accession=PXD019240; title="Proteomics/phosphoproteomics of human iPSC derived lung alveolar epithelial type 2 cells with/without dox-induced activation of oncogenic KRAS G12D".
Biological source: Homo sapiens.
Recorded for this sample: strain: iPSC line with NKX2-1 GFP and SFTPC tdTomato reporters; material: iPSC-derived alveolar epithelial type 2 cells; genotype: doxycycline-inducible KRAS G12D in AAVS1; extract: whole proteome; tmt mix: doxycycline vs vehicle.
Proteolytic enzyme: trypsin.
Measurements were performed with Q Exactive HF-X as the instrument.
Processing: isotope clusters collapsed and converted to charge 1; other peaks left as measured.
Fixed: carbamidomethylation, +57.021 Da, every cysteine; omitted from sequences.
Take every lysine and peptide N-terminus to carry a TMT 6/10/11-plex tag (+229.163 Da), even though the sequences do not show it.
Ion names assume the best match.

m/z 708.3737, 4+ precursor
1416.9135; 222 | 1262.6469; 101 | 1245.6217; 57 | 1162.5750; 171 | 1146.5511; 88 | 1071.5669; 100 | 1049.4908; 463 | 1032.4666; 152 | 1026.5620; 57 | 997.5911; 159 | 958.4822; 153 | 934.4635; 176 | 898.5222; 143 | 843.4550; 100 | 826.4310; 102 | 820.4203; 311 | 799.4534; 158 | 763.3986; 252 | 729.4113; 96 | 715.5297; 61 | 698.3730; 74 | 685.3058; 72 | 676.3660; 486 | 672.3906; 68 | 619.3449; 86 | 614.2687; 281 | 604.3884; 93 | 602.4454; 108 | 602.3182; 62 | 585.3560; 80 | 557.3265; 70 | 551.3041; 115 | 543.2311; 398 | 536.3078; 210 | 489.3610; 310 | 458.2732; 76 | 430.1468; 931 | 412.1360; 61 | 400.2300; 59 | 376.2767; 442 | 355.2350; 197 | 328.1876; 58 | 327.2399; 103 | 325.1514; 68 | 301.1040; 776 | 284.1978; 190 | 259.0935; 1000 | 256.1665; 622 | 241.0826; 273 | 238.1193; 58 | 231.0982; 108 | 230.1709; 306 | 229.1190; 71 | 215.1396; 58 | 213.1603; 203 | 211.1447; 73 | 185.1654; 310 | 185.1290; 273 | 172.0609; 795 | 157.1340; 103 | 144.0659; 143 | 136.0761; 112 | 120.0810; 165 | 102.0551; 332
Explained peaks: 120.0810 immonium F, 136.0761 immonium Y, 230.1709 intact tag, 458.2732 y4+, 551.3041 b3+, 698.3730 b4+, 826.4310 b5+, 1026.5620 y10+
Suggested sequence: YSAFQLAPFQDHGLPAVSVDSPVR
Conf.: 60%
Neutral mass: 2829.466 Da